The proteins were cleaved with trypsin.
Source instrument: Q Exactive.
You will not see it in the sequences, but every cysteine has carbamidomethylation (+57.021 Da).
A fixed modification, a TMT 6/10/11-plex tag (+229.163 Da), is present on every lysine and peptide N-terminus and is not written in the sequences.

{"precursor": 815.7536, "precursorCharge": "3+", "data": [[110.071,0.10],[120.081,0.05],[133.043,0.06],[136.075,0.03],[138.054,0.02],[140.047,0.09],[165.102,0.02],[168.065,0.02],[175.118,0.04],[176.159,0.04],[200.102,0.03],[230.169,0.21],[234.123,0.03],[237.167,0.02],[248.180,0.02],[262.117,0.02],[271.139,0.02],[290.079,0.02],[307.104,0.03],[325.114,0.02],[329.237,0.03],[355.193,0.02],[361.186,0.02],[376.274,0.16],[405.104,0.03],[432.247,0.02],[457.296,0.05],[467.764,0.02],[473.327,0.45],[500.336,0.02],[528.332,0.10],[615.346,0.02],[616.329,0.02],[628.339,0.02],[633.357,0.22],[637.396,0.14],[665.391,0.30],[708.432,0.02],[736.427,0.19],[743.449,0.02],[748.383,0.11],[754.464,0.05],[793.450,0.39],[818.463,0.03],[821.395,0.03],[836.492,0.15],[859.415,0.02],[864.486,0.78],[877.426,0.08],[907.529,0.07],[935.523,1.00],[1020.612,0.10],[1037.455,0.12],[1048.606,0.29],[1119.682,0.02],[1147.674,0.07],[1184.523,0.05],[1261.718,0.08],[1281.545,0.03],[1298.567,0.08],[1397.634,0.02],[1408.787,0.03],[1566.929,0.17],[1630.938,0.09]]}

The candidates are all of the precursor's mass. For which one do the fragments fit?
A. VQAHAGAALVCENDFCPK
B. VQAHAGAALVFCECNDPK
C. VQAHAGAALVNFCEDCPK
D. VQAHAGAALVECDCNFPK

Final answer: C, VQAHAGAALVNFCEDCPK. b and y ions with a match: 16 for A, 15 for B, 22 for C and 15 for D.

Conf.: 0.99
Peak labels: 935.52 is b8; 864.49 is b7; 473.33 is y2; 793.45 is b6; 665.39 is b4; 1048.61 is b9; 633.36 is y3; 230.17 is tag ion; 736.43 is b5; 376.27 is y1; 836.49 is a7; 637.40 is a4; 1037.46 is y6; 748.38 is y4; 110.07 is Imm-H; 528.33 is b3; 1020.61 is a9; 1261.72 is b11; 877.43 is y5; 1298.57 is y8; 907.53 is a8; 1147.67 is b10; 133.04 is Imm-C(cam); 1184.52 is y7; 457.30 is b2; 120.08 is Imm-F; 1408.79 is b12; 234.12 is internal NF-28; 200.10 is internal QA; 1281.55 is y8-17; 405.10 is internal CED; 329.24 is b1; 290.08 is internal CE; 859.42 is y5-18; 615.35 is y3-18; 616.33 is y3-17; 262.12 is internal NF; 1119.68 is a10; 708.43 is a5; 1397.63 is y9; 361.19 is internal VNF; 271.14 is internal AGAA; 500.34 is a3; 237.17 is y2(2+)